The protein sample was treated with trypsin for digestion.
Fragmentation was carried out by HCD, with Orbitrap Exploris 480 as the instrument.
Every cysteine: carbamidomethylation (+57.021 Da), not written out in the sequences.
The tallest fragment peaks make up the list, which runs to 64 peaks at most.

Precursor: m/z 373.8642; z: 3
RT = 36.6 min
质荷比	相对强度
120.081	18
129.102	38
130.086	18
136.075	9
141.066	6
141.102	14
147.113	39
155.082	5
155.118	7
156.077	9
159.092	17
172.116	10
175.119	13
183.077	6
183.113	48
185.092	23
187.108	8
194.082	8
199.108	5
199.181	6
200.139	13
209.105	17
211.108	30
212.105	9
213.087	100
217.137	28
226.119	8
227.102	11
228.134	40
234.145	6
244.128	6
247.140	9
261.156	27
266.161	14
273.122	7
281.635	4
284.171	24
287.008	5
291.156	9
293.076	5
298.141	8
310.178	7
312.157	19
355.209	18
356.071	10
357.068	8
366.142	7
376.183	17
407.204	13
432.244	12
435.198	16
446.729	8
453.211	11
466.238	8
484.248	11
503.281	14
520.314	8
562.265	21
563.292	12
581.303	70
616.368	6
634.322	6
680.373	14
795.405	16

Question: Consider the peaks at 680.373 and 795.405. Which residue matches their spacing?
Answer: The gap is 115.032, which matches aspartate (D), residue mass 115.027.

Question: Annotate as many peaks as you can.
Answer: {"y1": 147.11, "y2": 284.17, "y3": 355.21, "y4": 484.25, "y5": 581.30, "y5++": 291.16, "y6": 680.37, "y7": 795.41, "y8++": 446.73, "b2": 228.13, "y1-H2O": 129.10, "y1-NH3": 130.09, "y2-H2O": 266.16, "y4-H2O": 466.24, "y5-H2O": 563.29, "b2-NH3": 211.11, "a2": 200.14, "internal-PEA": 298.14, "internal-PDV": 312.16, "internal-PEAH": 435.20}

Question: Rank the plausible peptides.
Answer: LNPDVPEAHK
Match confidence: confident, 99%
Other candidates: n/a